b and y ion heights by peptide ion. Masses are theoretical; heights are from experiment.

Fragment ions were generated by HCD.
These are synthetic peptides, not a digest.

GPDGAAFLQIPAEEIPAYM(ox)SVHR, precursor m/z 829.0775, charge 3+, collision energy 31
155.081 2 (b2); 175.119 9 (y1); 270.108 6 (b3); 312.178 5 (y2); 327.130 1 (b4);
398.167 3 (b5); 404.692 3 (y6²⁺); 411.246 2 (y3); 440.211 3 (y7²⁺); 469.204 3 (b6);
488.737 63 (y8²⁺); 498.278 6 (y4); 545.279 5 (y9²⁺); 616.273 2 (b7); 645.314 5 (y5);
674.322 1 (y11²⁺); 729.357 14 (b8); 758.367 11 (y13²⁺); 808.377 7 (y6); 857.415 12 (b9);
879.414 7 (y7); 935.480 1 (y16²⁺); 970.499 31 (b10); 976.467 100 (y8); 1067.552 1 (b11);
1089.551 6 (y9); 1138.589 4 (b12); 1218.594 4 (y10); 1267.632 4 (b13); 1347.636 3 (y11);
1396.674 10 (b14); 1418.673 1 (y12); 1509.758 1 (b15); 1515.726 7 (y13)

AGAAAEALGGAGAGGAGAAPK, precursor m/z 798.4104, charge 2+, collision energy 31
129.066 3 (b2); 147.113 5 (y1); 200.103 27 (b3); 244.166 45 (y2); 271.140 41 (b4);
315.203 18 (y3); 342.177 29 (b5); 386.240 5 (y4); 443.261 12 (y5); 471.220 36 (b6);
527.786 1 (y14²⁺); 542.257 36 (b7); 571.320 7 (y7); 628.341 23 (y8); 655.341 14 (b8);
699.378 9 (y9); 712.362 6 (b9); 756.400 34 (y10); 769.384 4 (b10); 827.437 14 (y11);
840.421 4 (b11); 884.458 32 (y12); 897.442 3 (b12); 941.480 100 (y13); 968.480 1 (b13);
1054.564 36 (y14); 1082.522 1 (b15); 1125.601 24 (y15); 1254.644 14 (y16); 1325.681 6 (y17)

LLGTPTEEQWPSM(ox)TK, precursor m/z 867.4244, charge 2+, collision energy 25
147.113 3 (y1); 227.175 26 (b2); 248.160 5 (y2); 284.197 10 (b3); 385.245 34 (b4);
395.196 3 (y3); 482.228 4 (y4); 482.297 1 (b5); 579.281 63 (y5); 583.345 1 (b6);
626.779 1 (y10²⁺); 675.306 95 (y11²⁺); 712.388 2 (b7); 725.830 13 (y12²⁺); 754.340 17 (y13²⁺);
765.360 18 (y6); 810.882 12 (y14²⁺); 841.430 2 (b8); 893.419 7 (y7); 969.489 3 (b9);
1022.461 10 (y8); 1151.504 6 (y9); 1155.568 11 (b10); 1252.551 5 (y10); 1349.604 100 (y11);
1450.652 2 (y12); 1486.688 1 (b13); 1507.673 17 (y13)

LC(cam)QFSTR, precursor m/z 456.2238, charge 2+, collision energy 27
175.119 12 (y1); 274.122 28 (b2); 276.167 5 (y2); 363.199 14 (y3); 399.682 19 (y6²⁺);
402.181 3 (b3); 510.267 43 (y4); 638.326 100 (y5); 798.356 32 (y6)

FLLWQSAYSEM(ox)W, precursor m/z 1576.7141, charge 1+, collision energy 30
205.097 16 (y1); 261.160 100 (b2); 352.133 99 (y2); 374.244 93 (b3); 481.175 19 (y3);
560.323 37 (b4); 568.207 19 (y4); 688.382 30 (b5); 731.271 25 (y5); 775.414 18 (b6);
802.308 6 (y6); 846.451 20 (b7); 889.340 10 (y7); 1009.514 14 (b8); 1017.398 5 (y8);
1096.546 5 (b9); 1203.478 4 (y9)

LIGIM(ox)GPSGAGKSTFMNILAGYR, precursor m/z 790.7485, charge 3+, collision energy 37
175.119 100 (y1); 227.175 91 (b2); 284.197 89 (b3); 338.182 20 (y2); 395.204 28 (y3);
466.241 51 (y4); 579.325 87 (y5); 692.409 29 (y6); 729.382 25 (y13²⁺); 806.452 44 (y7);
836.927 22 (y16²⁺); 885.454 32 (y17²⁺); 913.965 26 (y18²⁺); 937.492 54 (y8); 988.521 37 (b20²⁺);
1084.561 32 (y9); 1185.609 33 (y10); 1185.630 33 (b13); 1272.641 84 (y11); 1400.735 27 (y12);
1457.757 36 (y13)

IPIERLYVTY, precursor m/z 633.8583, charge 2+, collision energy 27
182.081 35 (y1); 211.144 18 (b2); 283.129 88 (y2); 324.228 2 (b3); 382.197 6 (y3);
443.263 10 (b7²⁺); 453.271 2 (b4); 492.797 15 (b8²⁺); 543.321 20 (b9²⁺); 545.261 2 (y4);
577.316 100 (y9²⁺); 609.372 6 (b5); 722.456 6 (b6); 814.446 6 (y6); 885.519 23 (b7);
943.488 23 (y7); 984.588 62 (b8); 1056.572 45 (y8); 1085.635 16 (b9); 1153.625 49 (y9)

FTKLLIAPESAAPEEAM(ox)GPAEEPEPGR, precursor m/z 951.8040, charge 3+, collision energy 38
175.119 22 (y1); 232.140 3 (y2); 249.123 4 (b2); 329.193 100 (y3); 377.218 6 (b3);
458.236 4 (y4); 490.302 17 (b4); 555.289 89 (y5); 593.264 2 (y11²⁺); 603.386 12 (b5);
684.331 22 (y6); 716.471 8 (b6); 787.508 13 (b7); 813.374 13 (y7); 884.411 11 (y8);
981.464 25 (y9); 1038.485 42 (y10); 1185.521 2 (y11)

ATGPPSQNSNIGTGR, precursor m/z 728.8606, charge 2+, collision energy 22
173.092 1 (b2); 175.119 1 (y1); 230.114 1 (b3); 232.140 5 (y2); 327.166 3 (b4);
333.188 2 (y3); 390.210 17 (y4); 424.219 1 (b5); 503.294 4 (y5); 511.251 2 (b6);
565.781 1 (y11²⁺); 614.307 62 (y12²⁺); 617.337 3 (y6); 639.310 4 (b7); 642.818 100 (y13²⁺);
693.342 9 (y14²⁺); 704.369 6 (y7); 753.353 2 (b8); 818.411 9 (y8); 840.385 1 (b9);
946.470 4 (y9); 954.428 1 (b10); 1033.502 3 (y10); 1067.512 6 (b11); 1124.533 1 (b12);
1130.555 10 (y11); 1225.581 2 (b13); 1227.608 1 (y12); 1282.602 1 (b14); 1284.629 1 (y13)